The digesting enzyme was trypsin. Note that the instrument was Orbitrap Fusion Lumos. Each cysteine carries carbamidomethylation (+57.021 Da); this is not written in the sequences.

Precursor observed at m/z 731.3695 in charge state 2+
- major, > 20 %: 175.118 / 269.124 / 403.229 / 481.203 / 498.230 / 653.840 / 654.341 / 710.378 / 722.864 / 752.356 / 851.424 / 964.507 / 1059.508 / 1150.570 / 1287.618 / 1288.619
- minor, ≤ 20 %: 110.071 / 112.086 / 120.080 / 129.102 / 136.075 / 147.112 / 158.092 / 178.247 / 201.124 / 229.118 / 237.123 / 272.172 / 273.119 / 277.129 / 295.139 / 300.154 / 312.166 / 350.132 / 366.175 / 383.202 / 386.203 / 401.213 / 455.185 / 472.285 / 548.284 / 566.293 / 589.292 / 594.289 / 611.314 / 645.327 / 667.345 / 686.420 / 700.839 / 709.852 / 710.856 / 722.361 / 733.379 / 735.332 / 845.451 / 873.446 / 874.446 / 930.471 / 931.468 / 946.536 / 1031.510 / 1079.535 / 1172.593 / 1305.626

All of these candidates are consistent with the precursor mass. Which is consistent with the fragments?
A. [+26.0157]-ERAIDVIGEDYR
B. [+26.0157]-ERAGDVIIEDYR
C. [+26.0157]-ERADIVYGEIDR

Best fit: C

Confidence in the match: 85%
Assignments: 112.086 is imm. R-NH3, 136.075 is imm. Y, 158.092 is y1-NH3, 175.118 is y1, 201.124 is internal DI-CO, 229.118 is internal DI, 273.119 is y2-NH3, 295.139 is b2-NH3, 300.154 is internal ADI, 312.166 is b2, 350.132 is internal YGE, 366.175 is b3-NH3, 383.202 is b3, 386.203 is y3-NH3, 403.229 is y3, 481.203 is b4-NH3, 498.230 is b4, 589.292 is y5, 594.289 is b5-NH3, 611.314 is b5, 645.327 is y11-NH3²⁺, 653.840 is y11²⁺, 654.341 is y11²⁺ 13C, 710.378 is b6, 722.361 is p-H2O²⁺, 735.332 is y6-NH3, 752.356 is y6, 845.451 is a7, 851.424 is y7, 873.446 is b7, 874.446 is b7 13C, 930.471 is b8, 964.507 is y8, 1031.510 is a9, 1059.508 is b9, 1079.535 is y9, 1150.570 is y10, 1172.593 is b10, 1287.618 is b11, 1288.619 is b11 13C